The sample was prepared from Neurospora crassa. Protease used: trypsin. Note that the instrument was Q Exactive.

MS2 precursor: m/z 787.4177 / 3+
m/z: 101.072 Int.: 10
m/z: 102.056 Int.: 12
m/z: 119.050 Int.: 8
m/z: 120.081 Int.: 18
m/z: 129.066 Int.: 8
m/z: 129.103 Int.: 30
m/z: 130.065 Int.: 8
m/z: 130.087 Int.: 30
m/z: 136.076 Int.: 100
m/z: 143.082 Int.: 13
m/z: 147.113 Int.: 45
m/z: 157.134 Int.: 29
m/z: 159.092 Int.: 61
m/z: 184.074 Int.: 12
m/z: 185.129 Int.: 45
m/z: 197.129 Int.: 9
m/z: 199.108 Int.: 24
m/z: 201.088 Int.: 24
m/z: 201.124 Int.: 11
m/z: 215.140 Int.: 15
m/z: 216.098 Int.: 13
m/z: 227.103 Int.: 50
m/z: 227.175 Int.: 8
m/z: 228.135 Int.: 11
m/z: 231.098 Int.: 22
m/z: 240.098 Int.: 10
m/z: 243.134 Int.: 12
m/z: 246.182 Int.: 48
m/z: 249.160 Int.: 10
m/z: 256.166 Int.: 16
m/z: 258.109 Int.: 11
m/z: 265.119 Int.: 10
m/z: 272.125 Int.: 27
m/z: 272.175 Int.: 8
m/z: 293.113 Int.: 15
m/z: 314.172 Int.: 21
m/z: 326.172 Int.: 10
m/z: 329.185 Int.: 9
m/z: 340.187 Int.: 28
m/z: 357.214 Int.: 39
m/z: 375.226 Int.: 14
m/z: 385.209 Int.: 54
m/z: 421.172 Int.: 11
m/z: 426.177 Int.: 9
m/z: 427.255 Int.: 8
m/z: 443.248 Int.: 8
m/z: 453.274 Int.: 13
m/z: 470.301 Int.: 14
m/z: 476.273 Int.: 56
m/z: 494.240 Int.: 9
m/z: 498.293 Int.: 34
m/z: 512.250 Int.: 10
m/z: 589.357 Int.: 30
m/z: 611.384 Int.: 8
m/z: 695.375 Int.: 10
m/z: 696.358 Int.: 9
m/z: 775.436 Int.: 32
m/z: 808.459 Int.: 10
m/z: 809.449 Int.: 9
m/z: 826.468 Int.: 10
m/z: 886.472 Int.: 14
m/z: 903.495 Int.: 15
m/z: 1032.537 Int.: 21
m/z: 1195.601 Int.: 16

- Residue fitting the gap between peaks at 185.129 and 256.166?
  The two peaks differ by 71.037; this matches alanine (A), residue mass 71.037.

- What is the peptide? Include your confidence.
  IAAEILNTPELYEQWLTEVK
Chance of being right: 99%

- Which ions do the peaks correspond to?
  y1 147.113, y2 246.182, y3 375.226, y4 476.273, y5 589.357, y6 775.436, y7 903.495, y8 1032.537, y9 1195.601, b2 185.129, b3 256.166, b4 385.209, b5 498.293, b8 826.468, y1-H2O 129.103, y1-NH3 130.087, y3-H2O 357.214, y7-NH3 886.472, y7-H2O++ 443.248, b8-H2O 808.459, b8-NH3 809.449, a2 157.134, a5 470.301, internal AA 143.082, internal LT-H2O 197.129, internal TP 199.108, internal AE 201.088, internal LT 215.140, internal NT 216.098, internal PE 227.103, internal IL 227.175, internal LN 228.135, internal TE 231.098, internal EQ-H2O 240.098, internal EI 243.134, internal EQ 258.109, internal YE-CO 265.119, internal AAE 272.125, internal YE 293.113, internal AEI 314.172, internal LNT 329.185, internal PEL 340.187, internal YEQ 421.172, internal AEIL 427.255, imm(Q) 101.072, imm(E) 102.056, imm(Y) 136.076, imm(W) 159.092